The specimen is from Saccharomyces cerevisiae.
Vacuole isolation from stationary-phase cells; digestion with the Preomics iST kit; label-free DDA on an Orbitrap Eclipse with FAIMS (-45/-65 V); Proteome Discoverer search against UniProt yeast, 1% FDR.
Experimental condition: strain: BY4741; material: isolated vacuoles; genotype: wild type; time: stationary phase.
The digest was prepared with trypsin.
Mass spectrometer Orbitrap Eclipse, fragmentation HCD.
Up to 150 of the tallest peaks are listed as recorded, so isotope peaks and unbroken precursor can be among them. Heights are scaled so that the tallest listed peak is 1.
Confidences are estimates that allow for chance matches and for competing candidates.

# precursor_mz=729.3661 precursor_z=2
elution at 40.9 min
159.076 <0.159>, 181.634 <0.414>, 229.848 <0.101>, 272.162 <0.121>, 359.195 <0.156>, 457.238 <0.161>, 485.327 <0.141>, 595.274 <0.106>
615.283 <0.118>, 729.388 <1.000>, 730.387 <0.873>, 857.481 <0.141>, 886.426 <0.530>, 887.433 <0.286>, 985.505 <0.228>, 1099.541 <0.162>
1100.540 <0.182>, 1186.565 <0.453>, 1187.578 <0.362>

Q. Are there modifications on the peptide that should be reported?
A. No modification to report.

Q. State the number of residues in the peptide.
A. The peptide is 13 residues long.

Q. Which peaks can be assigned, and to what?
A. 457.24 y3 +YFK; 886.43 y7; 985.51 y8 +V; 1099.54 y9 +N; 1186.57 y10 +S; 159.08 b2 +SA; 272.16 b3 +L; 359.20 b4 +S; 887.43 y7 M+1; 1100.54 y9 M+1; 1187.58 y10 M+1

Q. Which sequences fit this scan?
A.
1. SALSNVNSDIYFK	almost certain

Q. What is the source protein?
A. 26S proteasome regulatory subunit 6B homolog (RPT3, P33298), residues 38 to 50.

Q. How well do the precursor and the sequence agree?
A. Theoretical m/z = 729.3672, thus error = -1.5 ppm.

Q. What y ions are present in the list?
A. y3, y7, y8, y9 and y10.

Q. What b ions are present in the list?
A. b2, b3 and b4.